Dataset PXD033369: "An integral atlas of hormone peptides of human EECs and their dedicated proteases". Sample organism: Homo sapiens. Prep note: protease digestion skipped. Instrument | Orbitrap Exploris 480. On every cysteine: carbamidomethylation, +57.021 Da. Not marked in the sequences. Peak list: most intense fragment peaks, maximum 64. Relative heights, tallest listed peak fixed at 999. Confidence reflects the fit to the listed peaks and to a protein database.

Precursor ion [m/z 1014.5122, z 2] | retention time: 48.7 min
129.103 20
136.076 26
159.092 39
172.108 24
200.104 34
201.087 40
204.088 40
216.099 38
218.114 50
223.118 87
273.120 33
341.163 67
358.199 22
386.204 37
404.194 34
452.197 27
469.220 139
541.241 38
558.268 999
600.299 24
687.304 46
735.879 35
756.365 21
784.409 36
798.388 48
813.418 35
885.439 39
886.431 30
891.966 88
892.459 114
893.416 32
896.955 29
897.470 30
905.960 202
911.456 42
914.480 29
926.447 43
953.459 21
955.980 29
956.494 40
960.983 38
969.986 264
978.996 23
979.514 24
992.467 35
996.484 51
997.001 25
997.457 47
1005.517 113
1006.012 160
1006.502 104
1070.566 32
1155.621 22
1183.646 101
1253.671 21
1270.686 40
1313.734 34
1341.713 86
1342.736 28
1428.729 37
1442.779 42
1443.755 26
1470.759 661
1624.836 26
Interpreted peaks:
y(2)	218.114
y(3)	404.194
y(5)	558.268
y(6)	687.304
y(13)	1428.729
b(2)	216.099
b(3)	273.120
b(4)	386.204
b(6)	600.299
b(8)	885.439
b(10)	1070.566
b(11)	1183.646
b(12)	1270.686
b(13)	1341.713
b(14)	1470.759
b(14)++	735.879
b(15)++	784.409
b(16)	1624.836
b(17)++	905.960
b(18)++	969.986
y(2)-H2O	200.104
y(2)-NH3	201.087
y(5)-NH3	541.241
b(17)-H2O++	896.955
b(18)-H2O++	960.983
precursor-H2O++	1005.517
internal PGW	341.163
internal PGWQ	469.220
immonium W	159.092
precursor-H2O++ M+1	1006.012
Suggested sequence: SQGLVDREKGLSAEPGWQA
Certainty: 99%
Modifications: none
Molecular formula: C87H138N26O30
Theoretical neutral mass: 2027.0072 Da
Share of listed intensity explained: 73%
Backbone bonds with an ion: 14 of 18
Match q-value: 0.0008
Protein's organism: Homo sapiens
Neutral mass: 2027.010 Da